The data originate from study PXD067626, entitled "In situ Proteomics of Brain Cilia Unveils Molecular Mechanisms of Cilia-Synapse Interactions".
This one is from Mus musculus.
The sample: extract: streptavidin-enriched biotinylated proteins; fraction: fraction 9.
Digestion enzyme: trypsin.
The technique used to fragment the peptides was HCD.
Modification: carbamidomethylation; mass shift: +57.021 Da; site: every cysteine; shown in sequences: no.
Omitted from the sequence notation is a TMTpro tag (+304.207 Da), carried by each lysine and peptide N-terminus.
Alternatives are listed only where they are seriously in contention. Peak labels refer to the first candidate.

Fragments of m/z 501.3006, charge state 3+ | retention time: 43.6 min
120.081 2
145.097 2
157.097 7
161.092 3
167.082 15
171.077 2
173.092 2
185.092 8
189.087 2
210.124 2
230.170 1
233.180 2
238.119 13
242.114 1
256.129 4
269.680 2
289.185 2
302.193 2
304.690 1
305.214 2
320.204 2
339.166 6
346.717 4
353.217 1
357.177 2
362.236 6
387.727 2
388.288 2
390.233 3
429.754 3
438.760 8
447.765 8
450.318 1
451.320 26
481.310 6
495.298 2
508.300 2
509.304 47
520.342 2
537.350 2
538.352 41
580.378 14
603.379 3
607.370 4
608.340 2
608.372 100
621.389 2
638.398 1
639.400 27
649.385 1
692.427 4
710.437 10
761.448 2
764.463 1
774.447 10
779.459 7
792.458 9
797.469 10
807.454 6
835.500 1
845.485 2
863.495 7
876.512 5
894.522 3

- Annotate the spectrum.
  451.320 is y1 +K, 538.352 is y2 +S, 269.680 is y2^2, 639.400 is y3 +T, 320.204 is y3^2, 710.437 is y4 +A, 797.469 is y5 +S, 894.522 is y6 +P, 447.765 is y6^2, 362.236 is b1 +G, 509.304 is b2 +F, 608.372 is b3 +V, 792.458 is b5 +PS, 863.495 is b6 +A, 520.342 is y2-H2O, 621.389 is y3-H2O, 692.427 is y4-H2O, 346.717 is y4-H2O^2, 779.459 is y5-H2O, 390.233 is y5-H2O^2, 876.512 is y6-H2O, 438.760 is y6-H2O^2, 774.447 is b5-H2O, 845.485 is b6-H2O, 481.310 is a2, 580.378 is a3, 764.463 is a5, 835.500 is a6, 495.298 is parent-H2O^3, 145.097 is internal AT-CO, 157.097 is internal PS-CO, 161.092 is internal TS-CO, 167.082 is internal PS-H2O, 171.077 is internal TS-H2O, 173.092 is internal AT, 185.092 is internal PS, 189.087 is internal TS, 238.119 is internal PSA-H2O, 256.129 is internal PSA, 357.177 is internal PSAT, 120.081 is Imm-F, 305.214 is intact tag

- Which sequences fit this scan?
  GFVPSATSK
Confidence: near certain

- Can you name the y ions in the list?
  y1, y2, y3, y4, y5 and y6.

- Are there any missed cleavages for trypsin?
  It has none.

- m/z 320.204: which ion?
  The peak at m/z 320.204 is the ion y3^2, which here means the last 3 residues (TSK), charge 2+.